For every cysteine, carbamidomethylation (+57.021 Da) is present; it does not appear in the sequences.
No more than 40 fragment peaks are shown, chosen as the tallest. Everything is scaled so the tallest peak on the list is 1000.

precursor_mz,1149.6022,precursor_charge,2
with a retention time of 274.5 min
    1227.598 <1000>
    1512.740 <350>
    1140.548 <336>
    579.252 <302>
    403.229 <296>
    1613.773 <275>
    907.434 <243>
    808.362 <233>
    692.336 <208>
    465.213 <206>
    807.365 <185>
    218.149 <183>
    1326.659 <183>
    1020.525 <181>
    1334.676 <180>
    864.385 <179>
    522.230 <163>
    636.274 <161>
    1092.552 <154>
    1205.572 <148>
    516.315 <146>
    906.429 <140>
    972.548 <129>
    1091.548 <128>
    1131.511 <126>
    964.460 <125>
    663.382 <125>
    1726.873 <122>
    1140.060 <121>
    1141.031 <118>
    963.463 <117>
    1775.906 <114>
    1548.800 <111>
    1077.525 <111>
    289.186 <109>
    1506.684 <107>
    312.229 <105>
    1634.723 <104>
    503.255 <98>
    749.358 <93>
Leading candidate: IVVLM[Oxidation]LTGEVPEQQLEEAQR
Confidence: fairly confident
Monoisotopic mass: 2297.1937 Da
Precursor error: -1.7 ppm
Explained intensity: 30%
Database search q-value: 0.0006
Protein: Collagen alpha-3(VI) chain (COL6A3, P12111)
Protein positions: 2738-2757
Order not shown by the fragments: I1-V3, L4-M5, G8-E9, P11-E16, E17-R20
Fragment annotation:
503.26 → y4
1227.60 → y10
1326.66 → y11
1512.74 → y13
1613.77 → y14
1726.87 → y15
312.23 → b3
972.55 → b9

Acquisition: Species sampled: Homo sapiens. Sample details: strain: adipose tissue-derived mesenchymal stem cells (passage 4); material: small extracellular vesicles from culture supernatant; treatment: none (control); medium: serum-free advanced DMEM with GlutaMAX; time: 48 h conditioning; extract: ultracentrifugation-enriched small extracellular vesicles, tryptic digest. The digest was prepared with trypsin. Data were collected on Q Exactive HF.